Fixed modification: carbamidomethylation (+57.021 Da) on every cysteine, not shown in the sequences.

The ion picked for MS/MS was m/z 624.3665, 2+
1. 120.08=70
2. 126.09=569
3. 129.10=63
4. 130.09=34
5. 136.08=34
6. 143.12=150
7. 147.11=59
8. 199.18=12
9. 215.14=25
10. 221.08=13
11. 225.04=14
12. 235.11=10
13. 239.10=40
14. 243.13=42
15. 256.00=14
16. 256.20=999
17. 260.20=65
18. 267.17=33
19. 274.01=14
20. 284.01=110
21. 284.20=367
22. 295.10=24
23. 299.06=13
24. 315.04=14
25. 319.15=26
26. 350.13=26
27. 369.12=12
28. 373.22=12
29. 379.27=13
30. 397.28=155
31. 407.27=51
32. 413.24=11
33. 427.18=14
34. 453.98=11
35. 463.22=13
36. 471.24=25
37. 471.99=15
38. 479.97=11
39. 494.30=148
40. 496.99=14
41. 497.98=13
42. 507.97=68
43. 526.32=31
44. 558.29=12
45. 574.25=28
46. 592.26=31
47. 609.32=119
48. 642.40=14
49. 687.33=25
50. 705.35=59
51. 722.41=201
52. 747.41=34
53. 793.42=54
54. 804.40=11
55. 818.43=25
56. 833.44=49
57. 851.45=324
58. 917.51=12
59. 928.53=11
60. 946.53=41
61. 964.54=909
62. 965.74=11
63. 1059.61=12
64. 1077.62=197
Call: K(+42.01)LLELDSFLK
Reliability: toss-up
Next best: (+42.01)-KLLELDSFLK - toss-up
Species: Homo sapiens
Labelled peaks, taking the likeliest candidate: F immonium at 120.08; K(ac)-NH3 immonium at 126.09; y_1-H2O at 129.10; y_1-NH3 at 130.09; a_1 at 143.12; y_1 at 147.11; internal-LE-CO at 215.14; internal-SF at 235.11; internal-LE at 243.13; a_2 at 256.20; y_2 at 260.20; b_2-NH3 at 267.17; b_2 at 284.20; internal-DSF at 350.13; b_3-H2O at 379.27; b_3 at 397.28; y_3 at 407.27; internal-LDSF at 463.22; internal-LELD at 471.24; y_4 at 494.30; b_4 at 526.32; y_5 at 609.32; y_6 at 722.41; y_7-H2O at 833.44; y_7 at 851.45; y_8-H2O at 946.53; y_8 at 964.54; y_9-H2O at 1059.61; y_9 at 1077.62

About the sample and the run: The sample was sourced from Homo sapiens. The proteins were cleaved with trypsin. MS2 fragmentation method: HCD.